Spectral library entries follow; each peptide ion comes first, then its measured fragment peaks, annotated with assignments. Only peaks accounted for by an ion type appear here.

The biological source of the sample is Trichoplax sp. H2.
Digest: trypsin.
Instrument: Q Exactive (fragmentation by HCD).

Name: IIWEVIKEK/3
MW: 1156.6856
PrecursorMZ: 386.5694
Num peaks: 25
84.04 3 imm E-18
84.08 13 imm K-17
86.10 100 imm L/I
102.06 3 imm E
129.10 19 y1-18
130.09 7 y1-17
147.11 11 y1
159.09 14 imm W
199.18 18 a2
201.12 3 EV-28 internal
227.18 4 b2
229.12 2 EV internal
242.19 1 IK internal
258.14 1 y2-18
272.17 3 IW-28 internal
276.16 1 y2
300.17 3 IW internal
316.13 5 WE internal
404.25 2 y3
457.75 3 y7-17^2+
466.27 2 y7^2+
517.33 2 y4
616.40 5 y5
745.44 8 y6
931.52 1 y7
Estimated probability: 99%